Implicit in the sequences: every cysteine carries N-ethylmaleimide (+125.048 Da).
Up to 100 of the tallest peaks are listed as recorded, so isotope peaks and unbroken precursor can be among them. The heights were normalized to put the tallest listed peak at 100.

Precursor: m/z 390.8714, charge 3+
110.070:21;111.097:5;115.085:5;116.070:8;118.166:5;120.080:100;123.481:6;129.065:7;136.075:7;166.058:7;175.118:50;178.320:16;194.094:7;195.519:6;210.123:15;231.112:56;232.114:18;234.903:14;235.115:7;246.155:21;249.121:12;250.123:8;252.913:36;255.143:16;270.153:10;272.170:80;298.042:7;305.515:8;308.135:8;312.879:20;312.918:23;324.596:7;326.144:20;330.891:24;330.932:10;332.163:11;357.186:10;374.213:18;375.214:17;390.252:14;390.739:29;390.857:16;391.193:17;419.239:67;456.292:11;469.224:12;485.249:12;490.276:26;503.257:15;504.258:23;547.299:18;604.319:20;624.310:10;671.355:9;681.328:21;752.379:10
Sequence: TSHLGAGGAFPR - 99%
Modifications: none; Monoisotopic mass: 1169.5942 Da; Matched intensity: 47%; Bond coverage: 8 of 11; Measured neutral mass: 1169.592 Da; Peptide ends: one end was not made by the enzyme; Residues the ladder does not order: S2-H3, L4-A6
Labelled peaks: 110.070 is Imm-H, 120.080 is Imm-F, 129.065 is internal GA, 175.118 is y1, 210.123 is y3²⁺, 255.143 is y2-NH3, 272.170 is y2, 308.135 is b3-H2O, 326.144 is b3, 332.163 is b8-H2O²⁺, 357.186 is y11³⁺, 419.239 is y3, 490.276 is y4, 547.299 is y5, 604.319 is y6, 624.310 is b7, 681.328 is b8

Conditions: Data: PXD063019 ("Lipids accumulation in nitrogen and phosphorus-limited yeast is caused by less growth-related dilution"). Organisms in this study: Yarrowia lipolytica and Rhodotorula toruloides. Digestion of the proteins employed trypsin. MS/MS fragmentation: HCD.